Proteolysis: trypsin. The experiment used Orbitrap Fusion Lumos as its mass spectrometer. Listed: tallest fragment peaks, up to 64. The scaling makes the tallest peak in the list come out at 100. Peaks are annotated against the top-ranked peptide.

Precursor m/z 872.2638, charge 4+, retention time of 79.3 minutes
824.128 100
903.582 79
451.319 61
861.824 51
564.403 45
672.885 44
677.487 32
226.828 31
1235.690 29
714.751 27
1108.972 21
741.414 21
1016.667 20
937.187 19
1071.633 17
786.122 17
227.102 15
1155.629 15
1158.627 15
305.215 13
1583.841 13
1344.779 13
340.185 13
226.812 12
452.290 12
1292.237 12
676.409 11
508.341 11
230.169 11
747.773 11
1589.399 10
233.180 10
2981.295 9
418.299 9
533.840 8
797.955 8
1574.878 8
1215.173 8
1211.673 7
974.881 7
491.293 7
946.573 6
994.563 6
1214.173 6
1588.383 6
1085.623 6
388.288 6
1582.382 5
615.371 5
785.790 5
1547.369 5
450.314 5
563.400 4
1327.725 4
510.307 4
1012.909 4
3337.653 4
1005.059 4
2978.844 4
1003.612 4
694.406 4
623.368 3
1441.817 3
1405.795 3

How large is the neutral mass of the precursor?
Mass (neutral) 3485.026 Da, computed as (m/z − 1.00728) × 4.

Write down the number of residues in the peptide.
Number of residues: 19.

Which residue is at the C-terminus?
Lysine, symbol K.

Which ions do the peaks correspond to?
m/z 451.319: y1
m/z 564.403: y2
m/z 677.487: y3
m/z 903.582: y5
m/z 452.290: y5 2+
m/z 1016.667: y6
m/z 623.368: y8 2+
m/z 946.573: y11 2+
m/z 418.299: b1
m/z 533.840: b4 2+
m/z 615.371: b5 2+
m/z 672.885: b6 2+
m/z 741.414: b7 2+
m/z 797.955: b8 2+
m/z 676.409: b9 3+
m/z 714.751: b10 3+
m/z 747.773: b11 3+
m/z 785.790: b12 3+
m/z 1235.690: b13 2+
m/z 824.128: b13 3+
m/z 1292.237: b14 2+
m/z 861.824: b14 3+
m/z 937.187: b16 3+
m/z 974.881: b17 3+
m/z 1441.817: y10-H2O
m/z 1327.725: b6-NH3
m/z 227.102: int PE
m/z 340.185: int LPE
m/z 305.215: whole tag

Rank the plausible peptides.
(tmtpro)-LSK(tmtpro)EYDHIK(tmtpro)DVNDLPELLK(tmtpro)
Match probability: 0.99

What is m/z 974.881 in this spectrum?
m/z 974.881, ion b17 3+, the first 17 residues (LSKEYDHIKDVNDLPEL), charge 3+.

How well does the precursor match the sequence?
The error is -0.8 ppm, given a calculated m/z of 872.2645.

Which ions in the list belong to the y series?
y1, y2, y3, y5, y6, y8 and y11.